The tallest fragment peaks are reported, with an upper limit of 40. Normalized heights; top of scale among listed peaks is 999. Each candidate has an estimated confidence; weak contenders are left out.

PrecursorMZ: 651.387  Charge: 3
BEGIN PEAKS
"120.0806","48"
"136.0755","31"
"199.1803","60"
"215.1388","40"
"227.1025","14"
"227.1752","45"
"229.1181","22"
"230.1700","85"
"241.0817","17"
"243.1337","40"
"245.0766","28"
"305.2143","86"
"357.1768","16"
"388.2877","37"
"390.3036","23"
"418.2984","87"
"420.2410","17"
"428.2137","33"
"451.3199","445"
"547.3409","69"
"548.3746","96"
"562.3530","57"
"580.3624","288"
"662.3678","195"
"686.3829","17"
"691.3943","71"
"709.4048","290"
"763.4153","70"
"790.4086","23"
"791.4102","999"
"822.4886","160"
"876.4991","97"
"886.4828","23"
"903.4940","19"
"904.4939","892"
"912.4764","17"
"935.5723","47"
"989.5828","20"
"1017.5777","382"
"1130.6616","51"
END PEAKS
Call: [TMTpro]-LEDEILLLEEK[TMTpro], 0.99
Matched intensity: 90% | From protein: Melanoma inhibitory activity protein 2 (Mia2, Q91ZV0) | Location: 738-748 | Stretches of unproven order: none
Assignments: 451.3199 y1+, 580.3624 y2+, 709.4048 y3+, 822.4886 y4+, 935.5723 y5+, 418.2984 b1+, 547.3409 b2+, 662.3678 b3+, 791.4102 b4+, 904.4939 b5+, 1017.5777 b6+, 1130.6616 b7+, 562.3530 y2-H2O+, 691.3943 y3-H2O+, 886.4828 b5-H2O+, 390.3036 a1+, 763.4153 a4+, 876.4991 a5+, 989.5828 a6+, 199.1803 int IL-CO, 215.1388 int EI-CO, 227.1752 int IL, 243.1337 int EI, 245.0766 int ED, 305.2143 intact tag

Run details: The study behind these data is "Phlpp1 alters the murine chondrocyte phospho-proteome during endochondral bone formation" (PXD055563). Material from Mus musculus was analysed. Recorded for this sample: material: chondrocytes; extract: total protein (unenriched); fraction: 06. The digestion used trypsin. Instrument: Orbitrap Fusion Lumos.